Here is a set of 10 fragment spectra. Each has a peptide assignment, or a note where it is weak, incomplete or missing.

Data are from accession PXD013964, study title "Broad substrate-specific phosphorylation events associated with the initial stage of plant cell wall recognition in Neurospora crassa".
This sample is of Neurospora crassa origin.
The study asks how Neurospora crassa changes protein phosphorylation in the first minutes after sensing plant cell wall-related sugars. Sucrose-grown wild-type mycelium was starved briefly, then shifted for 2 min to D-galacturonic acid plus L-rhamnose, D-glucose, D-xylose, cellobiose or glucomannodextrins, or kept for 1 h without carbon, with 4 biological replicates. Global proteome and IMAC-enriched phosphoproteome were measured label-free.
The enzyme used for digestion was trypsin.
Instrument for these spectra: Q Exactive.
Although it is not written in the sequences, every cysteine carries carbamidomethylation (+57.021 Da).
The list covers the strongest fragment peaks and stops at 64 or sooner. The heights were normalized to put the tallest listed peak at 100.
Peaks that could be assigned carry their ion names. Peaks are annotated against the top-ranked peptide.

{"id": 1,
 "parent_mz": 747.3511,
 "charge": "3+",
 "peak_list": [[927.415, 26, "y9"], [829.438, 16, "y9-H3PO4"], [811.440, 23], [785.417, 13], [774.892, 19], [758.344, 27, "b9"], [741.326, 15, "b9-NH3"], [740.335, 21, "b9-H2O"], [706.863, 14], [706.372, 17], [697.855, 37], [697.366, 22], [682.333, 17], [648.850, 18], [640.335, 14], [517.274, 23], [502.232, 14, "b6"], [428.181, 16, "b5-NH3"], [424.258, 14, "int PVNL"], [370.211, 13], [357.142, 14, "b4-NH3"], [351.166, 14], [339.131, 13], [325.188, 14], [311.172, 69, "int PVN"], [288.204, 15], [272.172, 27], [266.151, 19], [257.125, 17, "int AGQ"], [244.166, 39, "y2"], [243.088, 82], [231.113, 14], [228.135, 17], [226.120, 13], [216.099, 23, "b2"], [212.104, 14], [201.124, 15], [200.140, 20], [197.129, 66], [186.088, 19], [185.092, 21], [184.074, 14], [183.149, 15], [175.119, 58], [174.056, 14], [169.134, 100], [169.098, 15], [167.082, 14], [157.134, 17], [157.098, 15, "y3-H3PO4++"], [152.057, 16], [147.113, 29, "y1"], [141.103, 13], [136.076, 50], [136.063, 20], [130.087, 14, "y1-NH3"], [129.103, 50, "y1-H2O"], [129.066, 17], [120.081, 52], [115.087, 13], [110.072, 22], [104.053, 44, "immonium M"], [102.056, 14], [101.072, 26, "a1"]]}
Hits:
1. QSSAAGQAGMPVNLSGTGLTS(+79.97)PK at M+1, 55%
2. QSSAAGQAGMPVNLS(+79.97)GTGLTSPK at M+1, 10%
3. QSSAAGQAGMPVNLSGT(+79.97)GLTSPK at M+1, 10%
4. QSSAAGQAGMPVNLSGTGLT(+79.97)SPK at M+1, 5%
Positional isomers that this scan does not fully resolve.
Neutral mass: 2239.031 Da (M+1 peak)

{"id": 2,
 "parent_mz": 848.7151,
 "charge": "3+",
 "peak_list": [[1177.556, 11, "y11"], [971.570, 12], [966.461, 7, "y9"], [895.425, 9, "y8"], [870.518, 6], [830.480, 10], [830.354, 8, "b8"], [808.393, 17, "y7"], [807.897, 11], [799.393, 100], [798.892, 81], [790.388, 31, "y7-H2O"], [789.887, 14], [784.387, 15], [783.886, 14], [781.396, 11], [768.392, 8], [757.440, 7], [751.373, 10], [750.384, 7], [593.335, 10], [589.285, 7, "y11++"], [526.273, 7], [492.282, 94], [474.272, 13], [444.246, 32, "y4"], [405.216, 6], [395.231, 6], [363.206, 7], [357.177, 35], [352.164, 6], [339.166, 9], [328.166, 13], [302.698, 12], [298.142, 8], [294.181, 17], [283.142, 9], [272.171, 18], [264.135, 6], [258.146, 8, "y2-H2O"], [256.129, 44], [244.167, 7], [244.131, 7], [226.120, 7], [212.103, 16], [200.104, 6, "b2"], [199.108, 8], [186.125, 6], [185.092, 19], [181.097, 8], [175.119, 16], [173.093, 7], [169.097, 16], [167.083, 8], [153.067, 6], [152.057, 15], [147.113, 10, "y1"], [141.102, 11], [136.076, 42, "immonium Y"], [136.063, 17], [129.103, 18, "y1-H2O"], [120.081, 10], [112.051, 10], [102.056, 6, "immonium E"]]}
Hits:
1. QAST(+79.97)PPPAYSSVTPNASSNYPAEK, 30%
2. QASTPPPAY(+79.97)SSVTPNASSNYPAEK, 25%
3. QAS(+79.97)TPPPAYSSVTPNASSNYPAEK, 15%
4. QASTPPPAYSSVT(+79.97)PNASSNYPAEK, 15%
Positional isomers that this scan does not fully resolve.
Neutral mass: 2543.123 Da

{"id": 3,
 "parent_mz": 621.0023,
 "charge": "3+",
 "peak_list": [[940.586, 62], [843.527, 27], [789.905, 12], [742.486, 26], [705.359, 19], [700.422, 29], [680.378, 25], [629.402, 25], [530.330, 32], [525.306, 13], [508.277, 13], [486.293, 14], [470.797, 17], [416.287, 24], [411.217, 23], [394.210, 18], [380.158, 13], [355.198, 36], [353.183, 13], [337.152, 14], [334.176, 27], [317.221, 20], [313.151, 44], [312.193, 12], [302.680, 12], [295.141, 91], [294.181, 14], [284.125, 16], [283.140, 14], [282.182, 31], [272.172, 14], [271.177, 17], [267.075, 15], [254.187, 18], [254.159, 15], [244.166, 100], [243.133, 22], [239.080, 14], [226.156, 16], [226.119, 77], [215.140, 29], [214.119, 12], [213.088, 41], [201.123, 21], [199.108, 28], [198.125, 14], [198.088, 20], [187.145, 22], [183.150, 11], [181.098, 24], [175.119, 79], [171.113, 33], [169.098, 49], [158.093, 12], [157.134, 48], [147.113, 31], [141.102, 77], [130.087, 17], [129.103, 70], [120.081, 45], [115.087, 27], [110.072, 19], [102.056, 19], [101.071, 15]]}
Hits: unidentified
Neutral mass: 1859.985 Da

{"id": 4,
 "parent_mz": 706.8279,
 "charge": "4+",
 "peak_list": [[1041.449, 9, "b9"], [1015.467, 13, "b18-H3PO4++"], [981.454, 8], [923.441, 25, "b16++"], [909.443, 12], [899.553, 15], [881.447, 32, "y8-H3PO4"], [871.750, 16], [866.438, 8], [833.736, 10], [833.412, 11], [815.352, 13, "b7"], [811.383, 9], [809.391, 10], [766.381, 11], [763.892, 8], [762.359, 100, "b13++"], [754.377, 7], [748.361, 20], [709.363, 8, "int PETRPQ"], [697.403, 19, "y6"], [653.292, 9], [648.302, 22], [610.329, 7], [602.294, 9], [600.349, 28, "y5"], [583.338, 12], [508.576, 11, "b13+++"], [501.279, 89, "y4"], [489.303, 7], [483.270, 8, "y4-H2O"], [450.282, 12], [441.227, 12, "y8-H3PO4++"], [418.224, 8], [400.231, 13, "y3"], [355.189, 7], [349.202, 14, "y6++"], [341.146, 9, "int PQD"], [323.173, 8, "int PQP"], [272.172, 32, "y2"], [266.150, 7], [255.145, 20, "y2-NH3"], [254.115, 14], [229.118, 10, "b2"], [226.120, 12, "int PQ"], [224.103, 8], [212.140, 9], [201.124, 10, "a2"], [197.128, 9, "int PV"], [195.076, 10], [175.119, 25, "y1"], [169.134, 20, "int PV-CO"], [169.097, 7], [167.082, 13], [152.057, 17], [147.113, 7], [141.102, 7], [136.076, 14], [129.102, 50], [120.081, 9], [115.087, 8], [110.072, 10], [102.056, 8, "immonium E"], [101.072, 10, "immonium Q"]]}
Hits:
1. IDGDREEPETRPQPPQDS(+79.97)PVTQPR, 90%
From protein: RNA polymerase II degradation factor 1 (NCU07282, Q7S985)
Neutral mass: 2823.282 Da

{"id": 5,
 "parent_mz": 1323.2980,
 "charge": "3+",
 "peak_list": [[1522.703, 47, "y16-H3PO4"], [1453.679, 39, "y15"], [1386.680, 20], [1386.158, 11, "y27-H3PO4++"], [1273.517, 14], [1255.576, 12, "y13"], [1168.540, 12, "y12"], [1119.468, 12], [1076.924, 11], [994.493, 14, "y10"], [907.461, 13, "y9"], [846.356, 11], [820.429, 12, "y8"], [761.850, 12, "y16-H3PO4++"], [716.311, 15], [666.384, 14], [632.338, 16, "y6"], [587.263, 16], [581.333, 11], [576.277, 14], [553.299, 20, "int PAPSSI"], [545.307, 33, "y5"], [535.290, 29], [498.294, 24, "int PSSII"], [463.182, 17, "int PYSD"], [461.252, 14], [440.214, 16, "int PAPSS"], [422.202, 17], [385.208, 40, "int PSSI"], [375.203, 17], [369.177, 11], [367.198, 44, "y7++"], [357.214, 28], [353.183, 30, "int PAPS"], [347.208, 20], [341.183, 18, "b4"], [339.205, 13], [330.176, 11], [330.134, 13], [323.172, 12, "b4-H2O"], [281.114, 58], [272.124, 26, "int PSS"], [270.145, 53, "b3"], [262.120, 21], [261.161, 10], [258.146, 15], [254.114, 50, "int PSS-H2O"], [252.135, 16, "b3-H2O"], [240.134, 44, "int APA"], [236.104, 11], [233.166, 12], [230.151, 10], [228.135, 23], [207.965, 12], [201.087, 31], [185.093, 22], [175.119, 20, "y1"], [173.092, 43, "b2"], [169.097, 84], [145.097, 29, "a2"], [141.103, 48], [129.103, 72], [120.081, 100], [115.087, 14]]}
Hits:
1. TAPAPSSIITSAPYSDLTETLTKS(+79.97)PTSSSSSSTSPATTR at M+2, 80%
Neutral mass: 3966.872 Da (M+2 peak)

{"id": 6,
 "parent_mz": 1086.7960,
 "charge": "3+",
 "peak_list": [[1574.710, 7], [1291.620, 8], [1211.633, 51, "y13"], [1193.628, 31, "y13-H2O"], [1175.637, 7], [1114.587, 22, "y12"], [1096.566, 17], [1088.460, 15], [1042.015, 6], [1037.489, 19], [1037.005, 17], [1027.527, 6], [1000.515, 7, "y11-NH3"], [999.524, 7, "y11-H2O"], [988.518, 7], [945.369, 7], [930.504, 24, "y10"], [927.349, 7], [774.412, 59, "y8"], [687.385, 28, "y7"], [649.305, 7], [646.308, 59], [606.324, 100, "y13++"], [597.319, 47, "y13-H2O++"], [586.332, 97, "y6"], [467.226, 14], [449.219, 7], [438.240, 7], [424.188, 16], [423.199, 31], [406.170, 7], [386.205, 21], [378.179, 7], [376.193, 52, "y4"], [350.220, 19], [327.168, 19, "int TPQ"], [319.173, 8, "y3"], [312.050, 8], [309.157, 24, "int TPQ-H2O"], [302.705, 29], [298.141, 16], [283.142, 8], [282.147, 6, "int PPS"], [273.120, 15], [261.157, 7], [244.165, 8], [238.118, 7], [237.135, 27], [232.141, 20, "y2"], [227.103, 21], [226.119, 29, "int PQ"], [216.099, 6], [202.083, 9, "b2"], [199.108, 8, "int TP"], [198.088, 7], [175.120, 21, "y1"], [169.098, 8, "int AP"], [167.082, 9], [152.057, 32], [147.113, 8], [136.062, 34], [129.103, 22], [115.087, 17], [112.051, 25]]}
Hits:
1. SNT(+79.97)NGSSNGAAPAN(+0.98)GTPQT(+79.97)SAPPSGVSTPIGSGR at M+1, 25%
2. SNT(+79.97)NGSSN(+0.98)GAAPANGTPQT(+79.97)SAPPSGVSTPIGSGR at M+1, 20%
3. SNT(+79.97)N(+0.98)GSSNGAAPANGTPQT(+79.97)SAPPSGVSTPIGSGR at M+1, 20%
Neutral mass: 3257.366 Da (M+1 peak)

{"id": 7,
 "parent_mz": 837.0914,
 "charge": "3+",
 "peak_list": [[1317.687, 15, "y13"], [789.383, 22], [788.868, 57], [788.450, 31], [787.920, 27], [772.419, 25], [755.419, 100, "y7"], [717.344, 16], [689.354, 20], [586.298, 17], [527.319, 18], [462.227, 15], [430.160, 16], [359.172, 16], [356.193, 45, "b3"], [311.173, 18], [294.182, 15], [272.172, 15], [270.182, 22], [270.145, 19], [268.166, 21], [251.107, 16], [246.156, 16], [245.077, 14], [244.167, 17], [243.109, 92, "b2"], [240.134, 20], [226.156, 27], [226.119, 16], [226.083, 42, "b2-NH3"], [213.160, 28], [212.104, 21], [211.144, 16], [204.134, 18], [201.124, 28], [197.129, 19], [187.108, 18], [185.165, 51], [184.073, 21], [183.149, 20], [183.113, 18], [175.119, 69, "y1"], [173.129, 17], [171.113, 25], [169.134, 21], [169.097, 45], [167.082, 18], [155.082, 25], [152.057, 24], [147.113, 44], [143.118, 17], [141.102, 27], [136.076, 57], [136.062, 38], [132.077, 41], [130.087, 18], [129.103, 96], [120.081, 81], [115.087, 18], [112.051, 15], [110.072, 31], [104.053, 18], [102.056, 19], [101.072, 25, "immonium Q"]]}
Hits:
1. NQLLGASTT(+79.97)PKGPPPVDPNVAAQR at M+1, 35%
2. NQLLGAS(+79.97)TTPKGPPPVDPNVAAQR at M+1, 15%
3. NQLLGAST(+79.97)TPKGPPPVDPNVAAQR at M+1, 10%
Positional isomers that this scan does not fully resolve.
Neutral mass: 2508.252 Da (M+1 peak)

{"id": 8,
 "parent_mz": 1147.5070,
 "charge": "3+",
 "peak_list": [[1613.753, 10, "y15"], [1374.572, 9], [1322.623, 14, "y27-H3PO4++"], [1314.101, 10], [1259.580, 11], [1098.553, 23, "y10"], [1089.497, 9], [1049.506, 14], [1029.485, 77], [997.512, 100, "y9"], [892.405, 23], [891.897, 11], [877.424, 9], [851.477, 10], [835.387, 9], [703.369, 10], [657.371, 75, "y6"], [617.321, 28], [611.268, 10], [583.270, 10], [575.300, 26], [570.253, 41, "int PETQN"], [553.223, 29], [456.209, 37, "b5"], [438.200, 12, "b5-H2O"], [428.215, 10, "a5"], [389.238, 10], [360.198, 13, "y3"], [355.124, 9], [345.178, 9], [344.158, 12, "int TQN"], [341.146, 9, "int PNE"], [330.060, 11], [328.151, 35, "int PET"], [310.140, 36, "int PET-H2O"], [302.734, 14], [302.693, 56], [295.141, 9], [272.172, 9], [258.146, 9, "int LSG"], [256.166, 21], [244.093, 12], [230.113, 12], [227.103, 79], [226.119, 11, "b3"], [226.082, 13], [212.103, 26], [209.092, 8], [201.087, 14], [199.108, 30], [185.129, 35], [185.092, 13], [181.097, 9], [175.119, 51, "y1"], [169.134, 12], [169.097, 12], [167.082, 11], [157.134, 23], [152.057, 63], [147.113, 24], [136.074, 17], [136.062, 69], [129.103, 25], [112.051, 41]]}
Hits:
1. GAPETQNPVAEAGGSGS(+79.97)VHGNENTTPNEPLSGQR at M+1, 40%
2. GAPETQNPVAEAGGS(+79.97)GSVHGNENTTPNEPLSGQR at M+1, 25%
3. GAPETQNPVAEAGGSGSVHGNENT(+79.97)TPNEPLSGQR at M+1, 10%
4. GAPETQN(+0.98)PVAEAGGS(+79.97)GSVHGNENTTPNEPLSGQR, 5%
From protein: Uncharacterized protein (NCU08889, V5IMH5)
Neutral mass: 3439.499 Da (M+1 peak)

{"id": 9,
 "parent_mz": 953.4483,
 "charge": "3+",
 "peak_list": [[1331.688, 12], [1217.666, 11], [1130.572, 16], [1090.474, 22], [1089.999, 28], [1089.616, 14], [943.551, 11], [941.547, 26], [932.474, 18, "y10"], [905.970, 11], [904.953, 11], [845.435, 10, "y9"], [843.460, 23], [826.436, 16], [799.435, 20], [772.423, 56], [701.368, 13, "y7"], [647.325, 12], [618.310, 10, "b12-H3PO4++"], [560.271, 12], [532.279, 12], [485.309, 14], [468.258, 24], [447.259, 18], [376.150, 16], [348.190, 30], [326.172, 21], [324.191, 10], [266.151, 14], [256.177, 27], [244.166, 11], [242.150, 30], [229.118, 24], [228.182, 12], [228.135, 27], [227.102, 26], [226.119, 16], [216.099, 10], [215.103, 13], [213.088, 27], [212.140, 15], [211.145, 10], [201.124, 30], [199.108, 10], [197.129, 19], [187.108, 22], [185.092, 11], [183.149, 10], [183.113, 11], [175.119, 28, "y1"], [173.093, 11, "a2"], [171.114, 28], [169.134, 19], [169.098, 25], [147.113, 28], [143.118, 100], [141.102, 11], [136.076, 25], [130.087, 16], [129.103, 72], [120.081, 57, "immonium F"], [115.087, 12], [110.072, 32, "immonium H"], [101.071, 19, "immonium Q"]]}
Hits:
1. AES(+79.97)TVSGQRHSISFTSGLSGSPPGAGFR at M+1, 20%
2. AEST(+79.97)VSGQRHSISFTSGLSGSPPGAGFR at M+1, 15%
3. AESTVS(+79.97)GQRHSISFTSGLSGSPPGAGFR at M+1, 15%
4. AESTVSGQRHS(+79.97)ISFTSGLSGSPPGAGFR at M+1, 5%
Positional isomers that this scan does not fully resolve.
Neutral mass: 2857.323 Da (M+1 peak)

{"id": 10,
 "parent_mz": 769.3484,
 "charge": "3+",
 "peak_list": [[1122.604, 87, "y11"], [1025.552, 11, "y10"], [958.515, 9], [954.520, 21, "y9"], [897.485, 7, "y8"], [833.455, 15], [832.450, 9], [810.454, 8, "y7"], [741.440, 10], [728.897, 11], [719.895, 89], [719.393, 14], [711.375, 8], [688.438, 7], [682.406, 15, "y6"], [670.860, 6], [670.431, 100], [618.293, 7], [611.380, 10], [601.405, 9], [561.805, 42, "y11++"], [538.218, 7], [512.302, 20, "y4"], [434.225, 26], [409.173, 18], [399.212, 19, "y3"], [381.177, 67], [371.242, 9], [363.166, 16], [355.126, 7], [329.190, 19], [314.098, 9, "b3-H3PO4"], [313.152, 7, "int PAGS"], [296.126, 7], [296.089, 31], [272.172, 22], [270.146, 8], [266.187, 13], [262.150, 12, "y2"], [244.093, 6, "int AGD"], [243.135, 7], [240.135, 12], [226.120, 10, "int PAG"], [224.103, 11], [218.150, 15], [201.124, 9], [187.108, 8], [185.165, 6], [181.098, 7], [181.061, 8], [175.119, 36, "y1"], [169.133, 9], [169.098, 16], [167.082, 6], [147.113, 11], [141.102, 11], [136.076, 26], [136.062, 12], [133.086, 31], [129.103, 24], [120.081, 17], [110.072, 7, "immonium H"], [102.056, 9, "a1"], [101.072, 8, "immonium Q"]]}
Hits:
1. ES(+79.97)DIEAGDSSLPAGSQAVIHSR, 50%
2. ESDIEAGDS(+79.97)SLPAGSQAVIHSR, 25%
3. ESDIEAGDSS(+79.97)LPAGSQAVIHSR, 25%
Positional isomers that this scan does not fully resolve.
From protein: Nascent polypeptide-associated complex subunit alpha (npc-1, Q7SI17)
Neutral mass: 2305.023 Da